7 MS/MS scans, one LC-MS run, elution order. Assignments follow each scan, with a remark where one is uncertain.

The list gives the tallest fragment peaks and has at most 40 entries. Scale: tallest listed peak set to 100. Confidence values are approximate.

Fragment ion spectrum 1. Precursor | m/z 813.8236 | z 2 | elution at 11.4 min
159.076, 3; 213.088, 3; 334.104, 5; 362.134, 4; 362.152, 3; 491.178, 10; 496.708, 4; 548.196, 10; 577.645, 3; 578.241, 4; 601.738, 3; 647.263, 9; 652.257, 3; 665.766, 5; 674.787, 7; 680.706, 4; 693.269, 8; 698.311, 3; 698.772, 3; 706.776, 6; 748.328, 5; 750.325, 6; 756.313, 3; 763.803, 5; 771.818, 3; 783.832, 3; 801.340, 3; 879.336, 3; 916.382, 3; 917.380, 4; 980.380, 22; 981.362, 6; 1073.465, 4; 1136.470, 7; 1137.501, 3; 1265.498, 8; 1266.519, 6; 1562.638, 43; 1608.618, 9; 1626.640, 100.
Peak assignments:
ion	m/z
internal M[+15.9949]EG	334.104
b3	362.134
b4	491.178
b5	548.196
y4	578.241
b6	647.263
y5	693.269
y12 2+	706.776
b7	748.328
y13 2+	756.313
b8-H2O	801.340
y7	879.336
b9-H2O	916.382
y8	980.380
y10	1136.470
y11	1265.498
precursor	1626.640
Peptide call: DVM[+15.9949]EGVTADDHMM[+31.9898]K
Reliability: tentative, 45%
Next best: DVM[+15.9949]EGVTADDHM[+31.9898]MK (tentative, 40%)
Localization is not certain.
Organism: Bos taurus

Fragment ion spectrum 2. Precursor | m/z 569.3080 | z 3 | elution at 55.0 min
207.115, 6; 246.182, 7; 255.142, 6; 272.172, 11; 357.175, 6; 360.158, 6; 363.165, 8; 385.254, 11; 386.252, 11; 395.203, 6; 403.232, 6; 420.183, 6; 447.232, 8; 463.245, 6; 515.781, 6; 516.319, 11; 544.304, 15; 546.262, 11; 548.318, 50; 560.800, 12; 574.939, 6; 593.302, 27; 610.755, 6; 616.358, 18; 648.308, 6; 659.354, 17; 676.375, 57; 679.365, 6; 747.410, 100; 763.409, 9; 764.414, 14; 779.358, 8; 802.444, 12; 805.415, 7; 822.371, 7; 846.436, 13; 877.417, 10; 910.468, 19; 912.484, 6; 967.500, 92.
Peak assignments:
ion	m/z
y2	246.182
y9 2+	515.781
y5	616.358
b7	676.375
y7	802.444
b8	805.415
Peptide call: HPSALGLEVGQ[+0.9840]EIQVK
Reliability: speculative, 30%

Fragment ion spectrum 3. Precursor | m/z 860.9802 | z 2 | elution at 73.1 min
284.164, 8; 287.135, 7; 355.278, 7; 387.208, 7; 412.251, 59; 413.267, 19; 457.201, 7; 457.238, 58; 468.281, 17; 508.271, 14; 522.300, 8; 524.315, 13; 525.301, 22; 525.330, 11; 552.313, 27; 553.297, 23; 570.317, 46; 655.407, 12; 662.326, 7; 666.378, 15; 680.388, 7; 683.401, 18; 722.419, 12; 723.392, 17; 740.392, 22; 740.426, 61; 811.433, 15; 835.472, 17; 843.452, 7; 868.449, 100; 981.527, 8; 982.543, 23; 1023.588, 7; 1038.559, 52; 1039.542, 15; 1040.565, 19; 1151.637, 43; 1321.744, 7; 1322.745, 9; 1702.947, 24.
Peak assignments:
ion	m/z
b3	287.135
y4	412.251
b5	457.238
b6-H2O	552.313
b6-NH3	553.297
b6	570.317
a7	655.407
b7-NH3	666.378
b7	683.401
b8-H2O	722.419
b8-NH3	723.392
y7	740.392
b8	740.426
y8	811.433
y9	868.449
y10	981.527
y11	1038.559
y12	1151.637
y14	1321.744
y14 M+1	1322.745
Peptide call: NTALGLLGLGAEAQPPAK
Reliability: firm, 99%
Mods: none; Calculated monoisotopic mass: 1719.9519 Da; Organism: Bos taurus

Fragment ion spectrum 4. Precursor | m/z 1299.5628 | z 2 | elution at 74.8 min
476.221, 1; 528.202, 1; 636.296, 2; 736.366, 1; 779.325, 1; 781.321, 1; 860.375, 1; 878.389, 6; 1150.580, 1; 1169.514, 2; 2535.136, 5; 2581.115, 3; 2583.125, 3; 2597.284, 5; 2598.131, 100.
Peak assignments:
ion	m/z
b4	476.221
b7	779.325
b8-H2O	860.375
b8	878.389
y21 2+	1169.514
precursor	2598.131
Peptide call: IM[+15.9949]QSSSEVGYDAM[+31.9898]LGDFVNMVEK
Reliability: speculative, 20%
Next best: IM[+15.9949]QSSSEVGYDAMLGDFVNM[+31.9898]VEK (speculative, 15%)
Localization is not certain.

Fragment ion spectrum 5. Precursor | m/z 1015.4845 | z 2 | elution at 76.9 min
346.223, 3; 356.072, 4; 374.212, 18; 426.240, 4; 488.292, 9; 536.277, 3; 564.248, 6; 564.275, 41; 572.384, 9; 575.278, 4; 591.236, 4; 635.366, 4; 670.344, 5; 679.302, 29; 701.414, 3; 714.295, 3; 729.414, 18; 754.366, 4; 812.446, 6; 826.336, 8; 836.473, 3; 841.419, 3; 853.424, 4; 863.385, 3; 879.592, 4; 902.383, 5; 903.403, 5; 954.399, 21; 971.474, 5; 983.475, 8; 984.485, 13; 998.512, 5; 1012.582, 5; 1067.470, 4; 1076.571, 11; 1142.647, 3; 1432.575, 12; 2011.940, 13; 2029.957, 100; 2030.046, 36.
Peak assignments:
ion	m/z
y4	564.275
y5	679.302
y6	826.336
y7	954.399
y8	1067.470
b9	1076.571
precursor	2029.957
Peptide call: LLMLIEM[+31.9898]SLQM[+15.9949]DPEYR
Reliability: speculative, 30%
Next best: LLM[+31.9898]LIEMSLQM[+15.9949]DPEYR (speculative, 5%)
Localization is not certain.

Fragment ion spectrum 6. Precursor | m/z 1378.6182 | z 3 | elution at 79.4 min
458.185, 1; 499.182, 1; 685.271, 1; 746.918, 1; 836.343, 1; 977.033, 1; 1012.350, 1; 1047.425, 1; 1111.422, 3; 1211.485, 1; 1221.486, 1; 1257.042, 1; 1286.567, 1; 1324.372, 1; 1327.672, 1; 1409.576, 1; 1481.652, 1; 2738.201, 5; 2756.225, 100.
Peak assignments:
ion	m/z
b26-H2O	2738.201
b26	2756.225
Peptide call: SMC[+57.0215]GYQTFFAGKYLNEYGAPDAGGLGHVPLGWSYWYA
Reliability: tentative, 60%

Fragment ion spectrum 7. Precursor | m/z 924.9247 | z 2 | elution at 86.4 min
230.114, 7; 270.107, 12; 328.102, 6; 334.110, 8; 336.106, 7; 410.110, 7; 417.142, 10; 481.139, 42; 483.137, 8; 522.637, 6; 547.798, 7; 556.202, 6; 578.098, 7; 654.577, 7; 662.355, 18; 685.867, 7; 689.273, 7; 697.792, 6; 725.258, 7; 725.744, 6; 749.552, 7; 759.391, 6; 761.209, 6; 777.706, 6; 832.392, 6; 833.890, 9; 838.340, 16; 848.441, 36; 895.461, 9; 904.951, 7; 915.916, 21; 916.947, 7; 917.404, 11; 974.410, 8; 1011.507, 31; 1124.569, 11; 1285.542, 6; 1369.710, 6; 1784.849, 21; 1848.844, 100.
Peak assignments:
ion	m/z
b4	481.139
y5	662.355
b6	725.258
b7	838.340
y6	848.441
precursor-H2O 2+	915.916
y7	1011.507
y8	1124.569
precursor	1848.844
Peptide call: ADMM[+31.9898]PFLYWNLM[+15.9949]LR
Reliability: speculative, 30%
Next best: ADM[+31.9898]MPFLYWNLM[+15.9949]LR (speculative, 10%)
Localization is not certain.

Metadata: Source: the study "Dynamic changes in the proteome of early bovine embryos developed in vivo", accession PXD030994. Sample origin: Bos taurus. The study follows proteome changes across preimplantation development of bovine embryos produced in vivo in superovulated, inseminated donor cows. Pools of embryos at successive stages (8-12 cell, morula, compact morula, blastocyst in these runs) were compared by label-free spectral counting, with pairwise comparisons between consecutive stages. Protease used: trypsin. The spectra were recorded on timsTOF Pro.